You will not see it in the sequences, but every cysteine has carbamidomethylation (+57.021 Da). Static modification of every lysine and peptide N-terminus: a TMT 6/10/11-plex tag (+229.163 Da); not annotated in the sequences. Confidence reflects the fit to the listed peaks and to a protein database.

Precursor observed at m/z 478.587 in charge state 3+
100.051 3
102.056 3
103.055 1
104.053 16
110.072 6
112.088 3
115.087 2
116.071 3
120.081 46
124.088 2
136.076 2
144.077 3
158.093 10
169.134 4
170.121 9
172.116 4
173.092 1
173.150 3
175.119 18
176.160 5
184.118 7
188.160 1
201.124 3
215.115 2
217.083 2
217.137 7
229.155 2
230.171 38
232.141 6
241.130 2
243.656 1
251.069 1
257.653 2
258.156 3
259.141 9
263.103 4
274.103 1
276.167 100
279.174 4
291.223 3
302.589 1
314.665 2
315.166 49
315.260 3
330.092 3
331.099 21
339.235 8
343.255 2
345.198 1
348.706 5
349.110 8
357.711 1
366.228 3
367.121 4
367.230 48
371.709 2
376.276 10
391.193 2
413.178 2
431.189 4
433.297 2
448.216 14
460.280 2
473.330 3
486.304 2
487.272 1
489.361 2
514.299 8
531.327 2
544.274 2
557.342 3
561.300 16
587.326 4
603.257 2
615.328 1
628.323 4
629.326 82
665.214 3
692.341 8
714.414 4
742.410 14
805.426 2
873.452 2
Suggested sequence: HFDLMIGDTR, secure
PTMs: only the fixed ones
Calculated monoisotopic mass: 1432.7336 Da
Share of listed intensity explained: 76%
Cleavages seen: 9 of 9
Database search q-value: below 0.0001
Source protein: Transcription elongation factor, mitochondrial (Tefm, Q5SSK3)
Location: 286-295
Organism: Mus musculus
Precursor neutral mass: 1432.739 Da
Assigned peaks: 175.119 [y1] | 276.167 [y2] | 391.193 [y3] | 448.216 [y4] | 561.300 [y5] | 692.341 [y6] | 805.426 [y7] | 367.230 [b1] | 184.118 [b1^2+] | 514.299 [b2] | 257.653 [b2^2+] | 629.326 [b3] | 315.166 [b3^2+] | 742.410 [b4] | 371.709 [b4^2+] | 873.452 [b5] | 158.093 [y1-17] | 258.156 [y2-18] | 259.141 [y2-17] | 431.189 [y4-17] | 544.274 [y5-17] | 339.235 [a1] | 486.304 [a2] | 714.414 [a4] | 217.083 [internal DT] | 263.103 [internal FD] | 274.103 [internal GDT] | 104.053 [Imm-M] | 110.072 [Imm-H] | 112.088 [Imm-R-17] | 120.081 [Imm-F] | 230.171 [cleaved tag]

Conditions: In terms of species, the sample is from Mus musculus. Experimental condition: material: skeletal muscle. The proteins underwent trypsin digestion. Measurements were performed with Q Exactive HF as the instrument.